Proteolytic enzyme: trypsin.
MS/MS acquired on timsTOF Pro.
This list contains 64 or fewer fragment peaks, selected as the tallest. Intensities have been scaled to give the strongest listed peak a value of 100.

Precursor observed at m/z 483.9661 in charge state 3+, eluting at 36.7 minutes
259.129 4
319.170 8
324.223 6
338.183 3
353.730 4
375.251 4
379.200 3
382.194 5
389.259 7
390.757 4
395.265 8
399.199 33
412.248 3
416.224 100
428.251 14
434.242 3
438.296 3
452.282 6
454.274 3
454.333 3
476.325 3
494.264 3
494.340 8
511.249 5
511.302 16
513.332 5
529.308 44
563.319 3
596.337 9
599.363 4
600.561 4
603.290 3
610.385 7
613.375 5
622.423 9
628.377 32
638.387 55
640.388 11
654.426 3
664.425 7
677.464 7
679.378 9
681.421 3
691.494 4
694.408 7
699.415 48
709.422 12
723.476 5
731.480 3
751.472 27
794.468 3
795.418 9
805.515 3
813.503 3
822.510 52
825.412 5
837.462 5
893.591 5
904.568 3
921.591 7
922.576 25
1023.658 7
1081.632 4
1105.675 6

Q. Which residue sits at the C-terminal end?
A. Arginine, written R.

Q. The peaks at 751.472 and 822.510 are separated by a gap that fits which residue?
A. Gap: 71.038 | Match: alanine (A) | Residue mass: 71.037

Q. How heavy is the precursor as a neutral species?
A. 1448.876 Da [(m/z − 1.00728) × 3].

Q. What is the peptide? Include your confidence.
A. LGEKPIIAVLPGSR
Certainty: high, 99%

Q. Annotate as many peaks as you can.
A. y3 319.170, int(PIIA) 395.265, y4-17 399.199, y4 416.224, b4 428.251, b9-18^2 452.282, y5-18 511.302, y5 529.308, y6 628.377, b6 638.387, y12^2 640.388, y7 699.415, a7 723.476, b7 751.472, b8 822.510

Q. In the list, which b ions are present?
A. b4, b6, b7 and b8.

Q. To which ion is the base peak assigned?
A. m/z: 416.224 | Ion: y4 | Description: the last 4 residues (PGSR), charge 1+

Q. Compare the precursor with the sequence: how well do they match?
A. Referenced to the computed m/z of 483.9644, the error is +3.4 ppm.